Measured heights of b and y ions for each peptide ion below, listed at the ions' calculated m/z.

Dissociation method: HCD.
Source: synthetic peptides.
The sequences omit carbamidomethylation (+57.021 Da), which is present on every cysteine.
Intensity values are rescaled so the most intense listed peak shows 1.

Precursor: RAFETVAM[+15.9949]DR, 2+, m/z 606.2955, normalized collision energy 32
175.119 <1.00> (y_1)
504.257 <0.17> (b_4)
704.373 <0.17> (b_6)
775.410 <0.33> (b_7)
1037.472 <0.33> (b_9)

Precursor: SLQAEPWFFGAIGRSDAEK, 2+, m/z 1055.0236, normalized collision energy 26
147.113 <0.05> (y_1)
201.123 <0.06> (b_2)
276.155 <0.03> (y_2)
329.182 <0.22> (b_3)
347.193 <0.18> (y_3)
400.219 <0.26> (b_4)
462.219 <0.02> (y_4)
529.262 <0.38> (b_5)
705.353 <0.03> (y_6)
762.374 <0.20> (y_7)
790.896 <1.00> (y_14++)
812.394 <0.07> (b_7)
855.418 <0.17> (y_15++)
875.458 <0.10> (y_8)
890.936 <0.24> (y_16++)
954.966 <0.40> (y_17++)
959.462 <0.09> (b_8)
981.971 <0.13> (b_18++)
1003.517 <0.24> (y_10)
1106.531 <0.06> (b_9)
1150.585 <0.22> (y_11)
1234.589 <0.05> (b_11)
1297.654 <0.11> (y_12)
1347.673 <0.02> (b_12)
1483.733 <0.05> (y_13)
1580.786 <0.62> (y_14)
1709.828 <0.05> (y_15)
1762.855 <0.05> (b_16)
1780.865 <0.02> (y_16)

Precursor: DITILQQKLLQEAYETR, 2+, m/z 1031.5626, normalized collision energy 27
175.119 <0.13> (y_1)
229.118 <0.09> (b_2)
276.167 <0.30> (y_2)
330.166 <0.36> (b_3)
405.209 <0.17> (y_3)
443.250 <0.49> (b_4)
556.334 <0.36> (b_5)
568.273 <0.21> (y_4)
639.310 <0.30> (y_5)
684.393 <0.15> (b_6)
689.870 <0.09> (y_11++)
753.899 <0.27> (y_12++)
768.352 <0.33> (y_6)
810.441 <0.72> (y_13++)
812.451 <0.13> (b_7)
866.983 <0.38> (y_14++)
896.411 <0.56> (y_7)
917.507 <0.67> (y_15++)
940.546 <0.07> (b_8)
974.049 <0.58> (y_16++)
1009.495 <0.73> (y_8)
1053.630 <0.42> (b_9)
1122.579 <1.00> (y_9)
1166.714 <0.30> (b_10)
1250.674 <0.56> (y_10)
1294.773 <0.21> (b_11)
1378.733 <0.63> (y_11)
1423.816 <0.12> (b_12)
1494.853 <0.09> (b_13)
1506.791 <0.67> (y_12)
1619.875 <0.47> (y_13)
1657.916 <0.07> (b_14)
1732.959 <0.06> (y_14)
1786.958 <0.10> (b_15)
1888.006 <0.06> (b_16)

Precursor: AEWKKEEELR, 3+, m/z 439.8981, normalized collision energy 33
175.119 <0.21> (y_1)
201.087 <0.20> (b_2)
288.203 <0.37> (y_2)
402.217 <0.13> (y_6++)
417.246 <0.18> (y_3)
466.264 <0.44> (y_7++)
546.288 <0.30> (y_4)
559.304 <0.43> (y_8++)
623.825 <0.11> (y_9++)
675.331 <0.58> (y_5)
803.426 <1.00> (y_6)
931.521 <0.20> (y_7)

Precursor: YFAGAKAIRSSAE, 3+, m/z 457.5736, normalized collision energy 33
148.060 <0.30> (y_1)
219.098 <0.04> (y_2)
311.139 <0.14> (b_2)
382.176 <0.02> (b_3)
431.243 <0.17> (y_8++)
466.762 <0.09> (y_9++)
495.272 <0.33> (y_10++)
530.791 <1.00> (y_11++)
549.263 <0.13> (y_5)
576.812 <0.03> (b_11++)
604.325 <0.58> (y_12++)
612.330 <0.01> (b_12++)
662.347 <0.26> (y_6)
733.384 <0.67> (y_7)
861.479 <0.17> (y_8)
932.516 <0.03> (y_9)
989.537 <0.11> (y_10)
1060.575 <0.02> (y_11)

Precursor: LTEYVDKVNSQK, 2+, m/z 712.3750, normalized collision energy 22
147.113 <0.24> (y_1)
215.139 <0.30> (b_2)
275.171 <0.06> (y_2)
344.182 <0.22> (b_3)
362.203 <0.16> (y_3)
476.246 <0.32> (y_4)
507.245 <0.26> (b_4)
540.788 <0.50> (y_9++)
575.315 <0.30> (y_5)
605.309 <1.00> (y_10++)
606.313 <0.24> (b_5)
639.322 <0.04> (b_11++)
655.833 <0.76> (y_11++)
721.340 <0.38> (b_6)
818.437 <0.72> (y_7)
849.435 <0.10> (b_7)
917.505 <0.44> (y_8)
948.504 <0.20> (b_8)
1062.547 <0.12> (b_9)
1080.568 <0.38> (y_9)
1149.579 <0.08> (b_10)
1209.611 <0.28> (y_10)
1277.637 <0.16> (b_11)

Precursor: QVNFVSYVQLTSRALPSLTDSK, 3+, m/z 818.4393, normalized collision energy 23
228.134 <0.08> (b_2)
747.388 <0.25> (y_7)
758.920 <0.17> (y_14++)
797.423 <0.08> (b_14++)
808.454 <0.17> (y_15++)
889.986 <0.17> (y_16++)
933.502 <1.00> (y_17++)
983.036 <0.67> (y_18++)
1056.570 <0.25> (y_19++)
1113.592 <0.75> (y_20++)

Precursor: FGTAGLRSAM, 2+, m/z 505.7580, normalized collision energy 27
150.058 <0.13> (y_1)
205.097 <0.25> (b_2)
221.095 <0.03> (y_2)
306.145 <0.21> (b_3)
308.127 <0.02> (y_3)
353.189 <0.05> (y_7++)
377.182 <0.04> (b_4)
403.713 <0.11> (y_8++)
431.233 <0.03> (b_9++)
432.224 <0.01> (y_9++)
464.229 <0.13> (y_4)
577.313 <0.13> (y_5)
634.334 <1.00> (y_6)
703.389 <0.04> (b_7)
705.371 <0.58> (y_7)
790.421 <0.03> (b_8)
806.419 <0.30> (y_8)
861.458 <0.10> (b_9)
863.440 <0.37> (y_9)